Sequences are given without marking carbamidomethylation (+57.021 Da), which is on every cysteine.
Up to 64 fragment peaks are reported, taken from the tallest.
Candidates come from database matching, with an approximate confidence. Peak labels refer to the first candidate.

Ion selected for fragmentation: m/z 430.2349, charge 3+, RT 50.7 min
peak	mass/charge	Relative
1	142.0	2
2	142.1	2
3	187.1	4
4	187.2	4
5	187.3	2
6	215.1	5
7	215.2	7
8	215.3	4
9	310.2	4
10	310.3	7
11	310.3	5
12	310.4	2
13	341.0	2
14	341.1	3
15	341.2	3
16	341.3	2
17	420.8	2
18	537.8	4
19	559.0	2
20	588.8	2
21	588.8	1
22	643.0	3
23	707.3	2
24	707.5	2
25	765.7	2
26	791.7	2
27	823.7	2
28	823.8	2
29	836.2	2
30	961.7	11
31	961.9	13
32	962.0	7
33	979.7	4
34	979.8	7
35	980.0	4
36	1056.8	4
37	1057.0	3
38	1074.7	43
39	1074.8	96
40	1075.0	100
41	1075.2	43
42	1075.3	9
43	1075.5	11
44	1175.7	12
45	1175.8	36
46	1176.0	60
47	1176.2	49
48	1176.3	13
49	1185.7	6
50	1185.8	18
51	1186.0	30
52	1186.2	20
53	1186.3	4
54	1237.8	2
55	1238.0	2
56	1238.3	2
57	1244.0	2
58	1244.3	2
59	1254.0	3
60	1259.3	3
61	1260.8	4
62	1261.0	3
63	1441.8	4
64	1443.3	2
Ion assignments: no ion series assigned
Sequence: no confident match
Measured neutral mass: 1287.683 Da

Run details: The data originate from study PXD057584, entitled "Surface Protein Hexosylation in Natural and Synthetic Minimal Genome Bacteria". Species listed for the study: Mycoplasmoides genitalium G37 and Mycoplasma mycoides subsp. capri str. GM12. The study tests whether the surface protein hexosylation system, which uses hexoses cleaved from exogenous oligosaccharides, is conserved in minimal-genome mycoplasmas, including the synthetic minimal bacterium JCVI-Syn3A. Membrane-enriched proteins were digested and analysed by LC-MS/MS to find hexosylated peptides and sites. The sample: strain: JCVI-Syn3A; material: membrane-enriched cell fraction; genotype: synthetic minimal genome; medium: SP4 medium with 3 mg/mL maltose; time: stationary phase; extract: trypsin/Lys-C digest, C18 cleanup. Enzyme used for proteolysis: trypsin. The mass spectrometer used for acquisition was LTQ Orbitrap Velos Pro. Expect fragment mass errors of up to 0.5 m/z.